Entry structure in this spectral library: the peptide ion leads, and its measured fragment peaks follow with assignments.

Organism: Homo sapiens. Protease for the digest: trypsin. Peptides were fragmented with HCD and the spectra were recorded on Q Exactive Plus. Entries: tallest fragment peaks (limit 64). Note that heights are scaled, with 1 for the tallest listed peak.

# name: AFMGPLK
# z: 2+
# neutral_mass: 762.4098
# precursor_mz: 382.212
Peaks
104.05 / 0.058 = M immonium
110.07 / 0.010
120.08 / 1.000 = F immonium
127.09 / 0.032 = int. GP-CO
129.10 / 0.082 = y1-H2O
130.09 / 0.045 = y1-NH3
136.08 / 0.031
143.08 / 0.016
147.11 / 0.133 = y1
155.08 / 0.079 = int. GP
175.12 / 0.010
183.15 / 0.088 = int. PL-CO
189.07 / 0.017 = int. MG
191.12 / 0.652 = a2
203.12 / 0.053
211.14 / 0.040 = int. PL
219.11 / 0.121 = b2
229.15 / 0.012
233.16 / 0.017
234.14 / 0.017
240.17 / 0.034
251.12 / 0.037
257.13 / 0.011
260.20 / 0.034 = y2
268.16 / 0.048 = int. GPL
283.14 / 0.017
286.12 / 0.193 = int. MGP
339.24 / 0.019 = y3-H2O
357.25 / 0.170 = y3
371.21 / 0.129
396.26 / 0.017 = y4-H2O
399.20 / 0.027 = int. MGPL
414.27 / 0.355 = y4
450.24 / 0.011
451.25 / 0.018
527.30 / 0.011
545.31 / 0.428 = y5
692.38 / 0.083 = y6
$$$$
Confidence in the match: almost certain

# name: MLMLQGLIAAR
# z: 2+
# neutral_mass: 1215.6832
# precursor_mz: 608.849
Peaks
101.07 / 0.128 = Q immonium
102.06 / 0.067
104.05 / 0.258 = M immonium
110.07 / 0.165
115.09 / 0.035
120.08 / 0.514
129.07 / 0.036
129.10 / 0.205
130.09 / 0.086
136.08 / 0.255
143.12 / 0.070 = int. GL-CO
147.11 / 0.083
157.13 / 0.059 = int. IA-CO
158.09 / 0.033 = y1-NH3
159.09 / 0.033
169.13 / 0.056
171.11 / 0.050 = int. GL
172.12 / 0.213
173.13 / 0.037
175.09 / 0.040
175.12 / 0.290 = y1
177.10 / 0.033
183.15 / 0.059
185.13 / 0.039 = int. IA
187.14 / 0.090
197.13 / 0.069
199.11 / 0.037
199.18 / 0.061
201.12 / 0.058
215.14 / 0.047
217.14 / 1.000 = a2
233.16 / 0.062
234.12 / 0.037
240.10 / 0.043
242.15 / 0.059 = int. LQ
245.13 / 0.783 = b2
246.16 / 0.043 = y2
261.16 / 0.044
284.20 / 0.036 = int. GLI
297.12 / 0.041
299.17 / 0.040 = int. LQG
300.17 / 0.048 = y3-NH3
317.19 / 0.108 = y3
331.15 / 0.038
355.23 / 0.037 = int. GLIA
355.72 / 0.032
373.19 / 0.058 = int. MLQ
376.17 / 0.212 = b3
430.28 / 0.108 = y4
504.28 / 0.040
543.36 / 0.051 = y5
600.38 / 0.608 = y6
612.84 / 0.045
710.43 / 0.051
711.42 / 0.122 = y7-NH3
728.44 / 0.557 = y7
754.43 / 0.054
828.47 / 0.053
841.53 / 0.453 = y8
924.53 / 0.032
972.57 / 0.485 = y9
974.56 / 0.039
1085.63 / 0.052
1153.61 / 0.033
$$$$
Confidence in the match: almost certain

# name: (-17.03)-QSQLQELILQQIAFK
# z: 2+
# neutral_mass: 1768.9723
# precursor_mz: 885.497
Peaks
101.07 / 0.207 = Q immonium
102.06 / 0.055 = E immonium
110.07 / 0.081
120.08 / 0.265 = F immonium
129.07 / 0.050
129.10 / 0.234 = y1-H2O
130.09 / 0.104 = y1-NH3
136.08 / 0.134
147.11 / 0.243 = y1
157.10 / 0.046
169.10 / 0.072
175.12 / 0.111
183.15 / 0.089
185.13 / 0.047 = int. IA
197.13 / 0.125
199.07 / 0.079 = b2
200.10 / 0.057
211.14 / 0.097
212.10 / 0.047
227.17 / 0.077 = int. LI
229.15 / 0.065
240.10 / 0.059 = int. QE-H2O
242.15 / 0.219 = int. QL
244.16 / 0.048
257.12 / 0.070 = int. QQ
258.11 / 0.280 = int. QE
288.20 / 0.049
294.18 / 0.220 = y2
309.12 / 0.583 = b3-H2O
313.19 / 0.076 = int. QIA
327.13 / 1.000 = b3
343.23 / 0.147
353.18 / 0.078 = int. LQE-H2O
354.17 / 0.063
365.22 / 0.307 = y3
366.22 / 0.054
370.21 / 0.143 = int. QLQ
371.19 / 0.158 = int. LQE
412.22 / 0.177 = a4
440.21 / 0.336 = b4
457.24 / 0.068 = int. SQLQ
467.26 / 0.058
478.30 / 0.154 = y4
483.29 / 0.067 = int. ILQQ
484.28 / 0.063 = int. LQEL
554.32 / 0.067
568.28 / 0.214 = b5
589.33 / 0.057 = y5-NH3
606.36 / 0.144 = y5
679.31 / 0.048 = b6-H2O
680.28 / 0.052
697.31 / 0.645 = b6
717.40 / 0.109 = y6-NH3
734.42 / 0.176 = y6
810.40 / 0.147 = b7
847.50 / 0.452 = y7
923.47 / 0.079
960.58 / 0.260 = y8
1058.65 / 0.049
1073.67 / 0.199 = y9
1202.72 / 0.232
1225.57 / 0.072
1313.73 / 0.058 = y11-NH3
1330.77 / 0.057 = y11
$$$$
Confidence in the match: almost certain

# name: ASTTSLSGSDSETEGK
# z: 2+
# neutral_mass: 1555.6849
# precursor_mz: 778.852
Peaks
110.71 / 0.048
129.10 / 0.178 = y1-H2O
130.09 / 0.062 = y1-NH3
147.11 / 0.076 = y1
157.10 / 0.067
159.08 / 0.114 = b2
171.08 / 0.077
175.12 / 0.069
183.08 / 0.075
185.09 / 0.187 = int. TT-H2O
200.10 / 0.146
201.12 / 0.055 = int. SL
203.10 / 0.047 = int. TT
204.13 / 0.205 = y2
224.10 / 0.090
226.12 / 0.044
228.10 / 0.055
236.10 / 0.047
242.11 / 0.193 = b3-H2O
245.10 / 0.071
254.11 / 0.107
254.15 / 0.049
272.12 / 0.152
284.16 / 0.062
309.16 / 0.047
315.17 / 0.102 = y3-H2O
325.15 / 0.073
329.15 / 0.073
333.18 / 0.119 = y3
341.14 / 0.051
343.16 / 0.154 = b4-H2O
373.15 / 0.076
394.17 / 0.124
406.21 / 0.051
412.18 / 0.133
424.22 / 0.050
430.19 / 0.094 = b5-H2O
434.22 / 0.281 = y4
454.23 / 0.076
507.26 / 0.094
518.27 / 0.093
525.27 / 0.095
533.25 / 0.157
609.23 / 0.045
634.30 / 0.066
650.30 / 0.228 = y6
681.81 / 0.048
761.33 / 0.050
765.32 / 0.108 = y7
775.27 / 0.050
787.37 / 0.106
852.36 / 0.132 = y8
858.40 / 0.045
878.37 / 0.057
909.38 / 0.540 = y9
959.45 / 0.046
978.40 / 0.118 = y10-H2O
996.41 / 1.000 = y10
1009.41 / 0.050
1092.46 / 0.048 = y11-NH3
1109.49 / 0.282 = y11
1185.55 / 0.232
1196.53 / 0.323 = y12
1297.57 / 0.090 = y13
$$$$
Confidence in the match: almost certain